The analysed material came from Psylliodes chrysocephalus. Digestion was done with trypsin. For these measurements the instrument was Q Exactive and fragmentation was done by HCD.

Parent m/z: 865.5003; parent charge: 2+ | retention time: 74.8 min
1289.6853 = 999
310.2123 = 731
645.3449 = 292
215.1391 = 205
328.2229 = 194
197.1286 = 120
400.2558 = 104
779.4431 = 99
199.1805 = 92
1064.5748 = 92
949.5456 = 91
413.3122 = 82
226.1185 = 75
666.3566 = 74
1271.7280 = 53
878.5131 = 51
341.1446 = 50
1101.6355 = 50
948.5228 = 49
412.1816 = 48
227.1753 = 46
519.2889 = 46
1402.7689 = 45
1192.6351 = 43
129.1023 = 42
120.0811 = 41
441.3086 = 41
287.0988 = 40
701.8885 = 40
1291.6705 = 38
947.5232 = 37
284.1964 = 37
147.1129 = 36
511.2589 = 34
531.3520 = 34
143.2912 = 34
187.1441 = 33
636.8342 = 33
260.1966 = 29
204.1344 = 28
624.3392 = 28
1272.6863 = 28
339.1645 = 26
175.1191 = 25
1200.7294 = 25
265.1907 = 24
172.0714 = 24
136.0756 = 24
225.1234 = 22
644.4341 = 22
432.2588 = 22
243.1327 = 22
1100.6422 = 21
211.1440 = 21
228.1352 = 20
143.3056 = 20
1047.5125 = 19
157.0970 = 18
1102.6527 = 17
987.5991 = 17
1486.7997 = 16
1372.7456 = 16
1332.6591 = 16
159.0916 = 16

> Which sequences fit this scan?
1) LTIIPQDAVLFSGSLR (prob. 0.99)

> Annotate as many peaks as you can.
120.08	imm. F
175.12	y1
187.14	a2
197.13	b2-H2O
199.18	internal II-CO
211.14	internal IP
215.14	b2
226.12	internal PQ
227.18	internal II
284.20	internal AVL
310.21	b3-H2O
328.22	b3
341.14	internal PQD
412.18	internal PQDA
413.31	a4
432.26	y4
441.31	b4
519.29	y5
624.34	internal PQDAVL
636.83	y12-NH3++
645.34	y12++
666.36	y6
701.89	y13++
779.44	y7
878.51	y8
949.55	y9
1064.57	y10
1192.64	y11
1289.69	y12
1402.77	y13

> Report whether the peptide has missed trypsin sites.
It has none.

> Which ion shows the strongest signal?
m/z 1289.6853 is y12: the last 12 residues (PQDAVLFSGSLR), charge 1+.

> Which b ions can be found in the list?
b2, b3 and b4.